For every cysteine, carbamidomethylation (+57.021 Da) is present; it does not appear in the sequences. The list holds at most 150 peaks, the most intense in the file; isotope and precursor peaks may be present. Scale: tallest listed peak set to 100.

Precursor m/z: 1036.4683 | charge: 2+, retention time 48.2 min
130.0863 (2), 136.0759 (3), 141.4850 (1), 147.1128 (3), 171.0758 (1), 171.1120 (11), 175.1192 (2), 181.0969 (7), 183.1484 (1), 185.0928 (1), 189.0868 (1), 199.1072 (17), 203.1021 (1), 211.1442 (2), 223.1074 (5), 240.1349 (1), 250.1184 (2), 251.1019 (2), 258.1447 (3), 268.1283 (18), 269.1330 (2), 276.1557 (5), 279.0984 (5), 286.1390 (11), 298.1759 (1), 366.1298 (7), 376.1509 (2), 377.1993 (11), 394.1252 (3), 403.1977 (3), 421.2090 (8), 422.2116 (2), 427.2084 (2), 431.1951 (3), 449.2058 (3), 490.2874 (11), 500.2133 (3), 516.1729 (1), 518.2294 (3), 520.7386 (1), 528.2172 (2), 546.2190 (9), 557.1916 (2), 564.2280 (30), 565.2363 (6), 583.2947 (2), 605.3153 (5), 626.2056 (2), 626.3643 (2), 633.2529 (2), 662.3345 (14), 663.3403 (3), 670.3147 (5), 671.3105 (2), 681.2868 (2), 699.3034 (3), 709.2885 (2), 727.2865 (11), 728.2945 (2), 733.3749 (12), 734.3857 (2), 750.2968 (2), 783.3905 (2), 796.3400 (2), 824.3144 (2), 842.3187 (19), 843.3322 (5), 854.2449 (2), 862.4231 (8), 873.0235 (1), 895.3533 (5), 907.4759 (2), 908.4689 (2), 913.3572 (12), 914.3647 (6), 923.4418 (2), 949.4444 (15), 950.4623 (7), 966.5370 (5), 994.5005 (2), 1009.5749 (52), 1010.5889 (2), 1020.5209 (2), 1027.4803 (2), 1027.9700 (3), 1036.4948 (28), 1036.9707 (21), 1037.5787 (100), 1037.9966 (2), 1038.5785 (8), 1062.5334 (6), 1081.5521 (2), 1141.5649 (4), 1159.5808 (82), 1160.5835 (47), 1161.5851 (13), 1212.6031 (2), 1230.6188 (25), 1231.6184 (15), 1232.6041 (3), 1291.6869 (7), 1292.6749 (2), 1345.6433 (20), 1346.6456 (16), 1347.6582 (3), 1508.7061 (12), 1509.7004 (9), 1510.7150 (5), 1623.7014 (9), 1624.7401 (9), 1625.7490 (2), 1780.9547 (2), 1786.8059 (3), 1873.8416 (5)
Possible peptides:
* PTSYDYDAPLSEAGDLTEK - firm, 99%
Modifications: none
Chemical formula: C90H134N20O36
Theoretical neutral mass: 2070.9270 Da
Bonds covered: 17 of 18
Protein: Beta-galactosidase (GLB1, P16278)
Residues: 328-346
Protein's organism: Homo sapiens
Neutral mass: 2070.922 Da
Residues whose order the peaks leave open: P1-T2
Explained peaks: y1 at 147.1128; y2 at 276.1557; y3 at 377.1993; y4 at 490.2874; y5 at 605.3153; y6 at 662.3345; y7 at 733.3749; y8 at 862.4231; y9 at 949.4444; y10 at 1062.5334; y11 at 1159.5808; y12 at 1230.6188; y13 at 1345.6433; y14 at 1508.7061; y16 at 1786.8059; y17 at 1873.8416; b2 at 199.1072; b3 at 286.1390; b4 at 449.2058; b5 at 564.2280; b6 at 727.2865; b7 at 842.3187; b8 at 913.3572; y1-NH3 at 130.0863; y11-H2O at 1141.5649; y12-H2O at 1212.6031; b2-H2O at 181.0969; b3-H2O at 268.1283; b4-H2O at 431.1951; b5-H2O at 546.2190; b6-H2O at 709.2885; b7-H2O at 824.3144; b8-H2O at 895.3533; a2 at 171.1120; a3 at 258.1447; a4 at 421.2090; int. TS-H2O at 171.0758; int. PL-CO at 183.1484; int. TS at 189.0868; int. PL at 211.1442; int. SY-CO at 223.1074; int. SY at 251.1019; int. YD at 279.0984; int. PLS at 298.1759; int. SYD at 366.1298; int. DYD at 394.1252; imm. Y at 136.0759; b3-H2O isotope at 269.1330; a4 isotope at 422.2116; b5 isotope at 565.2363; y6 isotope at 663.3403; b6 isotope at 728.2945; b8 isotope at 914.3647; y11 isotope at 1160.5835; y11 2nd isotope at 1161.5851; y12 isotope at 1231.6184; y13 isotope at 1346.6456; y13 2nd isotope at 1347.6582; y14 isotope at 1509.7004; y14 2nd isotope at 1510.7150

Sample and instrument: Organism of origin: Homo sapiens. These are HCD spectra.